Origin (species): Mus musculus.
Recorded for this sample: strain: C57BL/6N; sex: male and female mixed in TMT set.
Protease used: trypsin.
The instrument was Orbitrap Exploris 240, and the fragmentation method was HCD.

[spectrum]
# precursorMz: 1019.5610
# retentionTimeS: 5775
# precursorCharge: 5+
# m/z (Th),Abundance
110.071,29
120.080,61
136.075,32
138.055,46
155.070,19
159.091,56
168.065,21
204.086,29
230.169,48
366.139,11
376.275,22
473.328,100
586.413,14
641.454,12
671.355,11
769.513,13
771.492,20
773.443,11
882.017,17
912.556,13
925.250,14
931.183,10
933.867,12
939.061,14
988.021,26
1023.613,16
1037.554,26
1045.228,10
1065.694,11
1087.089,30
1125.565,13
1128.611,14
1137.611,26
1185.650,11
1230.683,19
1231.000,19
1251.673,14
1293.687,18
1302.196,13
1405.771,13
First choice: (tmt)-MLLADQGQSWK(tmt)EEVVTIDTWMQGLLK(tmt)PTC(cam)LYGQLPK(tmt), 90%
Mass error: +1.4 ppm
Intensity explained: 59%
Cleavages seen: 14 of 35
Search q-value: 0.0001
Order taken from the database: M1-D5, Q6-E13, I17-D18, W20-Q22, G23-L25, P27-Y31, G32-Q33
Annotation: Imm-Y = 136.075 | Imm-W = 159.091 | cleaved tag = 230.169 | y1 = 376.275 | y2 = 473.328 | y3 = 586.413 | int. GLLK(tmt) = 641.454 | y5 = 771.492 | b5 = 773.443 | y11++ = 882.017 | b13++ = 988.021 | y14++ = 1023.613 | b14++ = 1037.554 | b15++ = 1087.089 | b16-H2O++ = 1128.611 | b16++ = 1137.611 | b17-NH3++ = 1185.650 | b18++ = 1251.673 | b19-NH3++ = 1293.687 | b19++ = 1302.196 | y10 = 1405.771